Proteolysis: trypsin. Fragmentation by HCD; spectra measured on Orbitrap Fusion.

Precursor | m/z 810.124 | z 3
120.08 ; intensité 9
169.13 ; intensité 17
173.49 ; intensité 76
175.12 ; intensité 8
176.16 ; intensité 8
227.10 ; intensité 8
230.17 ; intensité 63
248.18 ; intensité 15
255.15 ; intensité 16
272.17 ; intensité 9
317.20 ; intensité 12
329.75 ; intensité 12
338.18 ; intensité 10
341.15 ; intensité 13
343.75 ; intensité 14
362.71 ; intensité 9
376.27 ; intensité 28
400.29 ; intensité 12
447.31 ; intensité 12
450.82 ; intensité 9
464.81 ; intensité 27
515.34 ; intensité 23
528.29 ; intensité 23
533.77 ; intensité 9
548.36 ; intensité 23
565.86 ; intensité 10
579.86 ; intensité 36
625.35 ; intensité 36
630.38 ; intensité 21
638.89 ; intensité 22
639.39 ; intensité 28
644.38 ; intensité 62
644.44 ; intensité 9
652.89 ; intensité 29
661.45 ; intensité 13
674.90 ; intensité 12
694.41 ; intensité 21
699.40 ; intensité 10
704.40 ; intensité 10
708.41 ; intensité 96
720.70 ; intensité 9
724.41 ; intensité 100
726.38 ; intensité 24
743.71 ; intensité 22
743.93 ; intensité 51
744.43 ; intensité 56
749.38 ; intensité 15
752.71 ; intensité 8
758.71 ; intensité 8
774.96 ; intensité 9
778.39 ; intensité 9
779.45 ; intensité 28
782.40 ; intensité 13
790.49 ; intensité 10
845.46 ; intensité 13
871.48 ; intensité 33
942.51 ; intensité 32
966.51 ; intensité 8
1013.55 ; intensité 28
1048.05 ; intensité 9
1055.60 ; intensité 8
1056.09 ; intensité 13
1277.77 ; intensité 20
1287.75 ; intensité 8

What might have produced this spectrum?
* (+229.16)-K(+229.16)VLETEEQAAFPVGGAAPR: 0.99

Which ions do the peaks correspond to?
ion	m/z
y1	175.12
y2	272.17
y6	528.29
y8	724.41
y8++	362.71
y9	871.48
y10	942.51
y11	1013.55
b2++	343.75
b3++	400.29
b4++	464.81
b5++	515.34
b6++	579.86
b7	1287.75
b7++	644.38
b8++	708.41
b9++	743.93
b10++	779.45
y2-NH3	255.15
b8-H2O++	699.40
F immonium	120.08
whole tag	230.17
b9++ isotope	744.43

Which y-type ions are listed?
y1, y2, y6, y8, y9, y10 and y11.